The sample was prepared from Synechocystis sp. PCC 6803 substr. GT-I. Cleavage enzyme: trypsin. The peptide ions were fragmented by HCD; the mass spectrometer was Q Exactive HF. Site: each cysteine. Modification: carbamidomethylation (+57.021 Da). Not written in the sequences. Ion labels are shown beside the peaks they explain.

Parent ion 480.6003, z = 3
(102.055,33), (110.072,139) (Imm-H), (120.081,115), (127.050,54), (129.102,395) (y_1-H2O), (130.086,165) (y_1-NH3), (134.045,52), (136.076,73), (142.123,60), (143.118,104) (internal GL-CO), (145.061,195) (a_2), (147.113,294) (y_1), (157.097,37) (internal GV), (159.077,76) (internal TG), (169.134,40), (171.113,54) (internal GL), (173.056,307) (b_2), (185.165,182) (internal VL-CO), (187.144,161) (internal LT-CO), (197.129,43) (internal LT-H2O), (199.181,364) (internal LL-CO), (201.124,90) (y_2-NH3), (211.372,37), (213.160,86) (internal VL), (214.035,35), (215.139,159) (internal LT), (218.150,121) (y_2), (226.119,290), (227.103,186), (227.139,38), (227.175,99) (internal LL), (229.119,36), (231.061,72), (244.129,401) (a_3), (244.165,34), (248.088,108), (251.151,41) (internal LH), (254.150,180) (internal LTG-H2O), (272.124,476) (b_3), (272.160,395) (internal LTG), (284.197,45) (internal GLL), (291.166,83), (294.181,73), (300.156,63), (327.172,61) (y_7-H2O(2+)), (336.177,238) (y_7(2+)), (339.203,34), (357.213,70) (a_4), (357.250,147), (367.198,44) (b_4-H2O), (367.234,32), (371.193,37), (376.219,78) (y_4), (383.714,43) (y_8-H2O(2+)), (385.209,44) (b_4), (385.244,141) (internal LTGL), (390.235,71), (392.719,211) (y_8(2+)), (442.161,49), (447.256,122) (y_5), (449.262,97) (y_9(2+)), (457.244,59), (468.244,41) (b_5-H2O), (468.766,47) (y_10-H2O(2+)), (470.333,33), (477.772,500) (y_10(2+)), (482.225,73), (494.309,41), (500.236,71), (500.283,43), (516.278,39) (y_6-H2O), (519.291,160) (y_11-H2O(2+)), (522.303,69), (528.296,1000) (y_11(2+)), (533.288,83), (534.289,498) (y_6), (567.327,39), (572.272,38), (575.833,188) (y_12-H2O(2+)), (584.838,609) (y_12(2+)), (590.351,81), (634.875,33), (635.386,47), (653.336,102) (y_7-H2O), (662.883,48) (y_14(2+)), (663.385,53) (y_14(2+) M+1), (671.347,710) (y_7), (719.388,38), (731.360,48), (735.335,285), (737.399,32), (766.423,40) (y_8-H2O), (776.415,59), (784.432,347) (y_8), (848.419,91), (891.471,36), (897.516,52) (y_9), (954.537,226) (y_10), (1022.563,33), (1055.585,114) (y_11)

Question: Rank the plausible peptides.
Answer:
1) N(deam)GVLTGLLHSAGTAK | confident

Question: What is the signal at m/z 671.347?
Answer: The peak at m/z 671.347 belongs to y_7, i.e. the last 7 residues (HSAGTAK), charge 1+.

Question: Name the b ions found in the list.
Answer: b2, b3 and b4.